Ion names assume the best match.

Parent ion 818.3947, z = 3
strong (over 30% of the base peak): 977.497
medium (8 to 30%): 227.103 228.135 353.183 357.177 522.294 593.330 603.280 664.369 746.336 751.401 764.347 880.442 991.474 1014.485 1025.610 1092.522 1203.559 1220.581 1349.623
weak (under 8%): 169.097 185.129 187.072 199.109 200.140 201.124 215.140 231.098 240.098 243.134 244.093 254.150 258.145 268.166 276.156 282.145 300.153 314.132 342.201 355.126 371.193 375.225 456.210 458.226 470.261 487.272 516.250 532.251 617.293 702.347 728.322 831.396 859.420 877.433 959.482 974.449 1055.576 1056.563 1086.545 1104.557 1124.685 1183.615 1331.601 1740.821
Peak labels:
- y2, 276.16
- y3, 375.23
- y4, 522.29
- y5, 593.33
- y6, 664.37
- y7, 751.40
- y8, 880.44
- y9, 977.50
- y10, 1092.52
- y11, 1220.58
- y12, 1349.62
- b2, 187.07
- b3, 300.15
- b4, 371.19
- b7, 764.35
- b8, 877.43
- b9, 991.47
- b10, 1104.56
- y2-H2O, 258.15
- y9-H2O, 959.48
- y11-NH3, 1203.56
- b3-H2O, 282.15
- b4-H2O, 353.18
- b5-H2O, 516.25
- b6-H2O, 617.29
- b7-H2O, 746.34
- b8-H2O, 859.42
- b9-NH3, 974.45
- b10-H2O, 1086.55
- int. IA, 185.13
- int. PE-CO, 199.11
- int. IN-CO, 200.14
- int. EI-CO, 215.14
- int. PE, 227.10
- int. IN, 228.14
- int. TE, 231.10
- int. EI, 243.13
- int. QD, 244.09
- int. EIN, 357.18
- int. PESAA, 456.21
- int. TEIN, 458.23
- int. EINI, 470.26
- int. PESAAF, 603.28
What it could be:
#1 EGIAYTEINIEQDPESAAFVEK (99%)
Mass error: -0.9 ppm
Explained intensity: 78%
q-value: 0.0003
Organism: Streptomyces rimosus

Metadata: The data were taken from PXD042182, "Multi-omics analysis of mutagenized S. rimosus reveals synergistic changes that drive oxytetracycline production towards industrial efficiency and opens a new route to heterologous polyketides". The sample under study is from Streptomyces rimosus subsp. rimosus. Experimental condition: material: cells. Protein digestion was performed with trypsin. The peptides were measured on Q Exactive HF. The software merged each recognised isotope cluster into one peak at charge 1.